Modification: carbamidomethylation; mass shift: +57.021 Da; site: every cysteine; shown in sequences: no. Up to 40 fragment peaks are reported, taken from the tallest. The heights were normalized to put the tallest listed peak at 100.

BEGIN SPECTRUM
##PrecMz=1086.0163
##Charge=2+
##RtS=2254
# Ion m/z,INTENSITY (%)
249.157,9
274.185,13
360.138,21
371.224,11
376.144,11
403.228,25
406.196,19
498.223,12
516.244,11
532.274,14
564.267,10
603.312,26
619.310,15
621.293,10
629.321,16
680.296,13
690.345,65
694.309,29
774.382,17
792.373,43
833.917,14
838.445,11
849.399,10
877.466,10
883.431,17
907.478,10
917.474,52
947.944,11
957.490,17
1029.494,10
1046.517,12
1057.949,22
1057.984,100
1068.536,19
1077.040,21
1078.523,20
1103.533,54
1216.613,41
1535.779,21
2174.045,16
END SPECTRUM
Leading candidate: IYETEGVYLGEGGLSAEEVR - very likely
Chemical formula: C95H147N23O35
Calculated mass: 2170.0430 Da
Intensity explained: 58%
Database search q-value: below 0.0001
Neutral mass: 2170.018 Da
Residues the ladder does not order: T4-E5, G6-V7, G12-L14, V19-R20
Ion assignments: y6 690.345 | y11 1103.533 | y9 917.474 | b7 792.373 | y12 1216.613 | y5 603.312 | y3 403.228 | y15 1535.779 | parent-H2O^2 1077.040 | ETE internal 360.138 | b3 406.196 | b9 1068.536 | b7-H2O 774.382 | y17^2 883.431 | y4 532.274 | y2 274.185 | y10 1046.517 | y18^2 947.944 | y19^2 1029.494 | a2 249.157

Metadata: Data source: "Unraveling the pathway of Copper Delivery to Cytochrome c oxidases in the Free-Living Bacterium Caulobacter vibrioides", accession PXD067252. Source species: Caulobacter vibrioides NA1000. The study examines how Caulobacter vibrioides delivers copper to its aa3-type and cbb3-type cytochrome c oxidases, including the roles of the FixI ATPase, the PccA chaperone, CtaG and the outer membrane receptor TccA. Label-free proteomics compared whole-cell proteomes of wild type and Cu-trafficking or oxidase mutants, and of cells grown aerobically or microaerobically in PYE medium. The sample: strain: NA1000; material: whole cells. The protease here was trypsin. Note that the instrument was timsTOF Pro.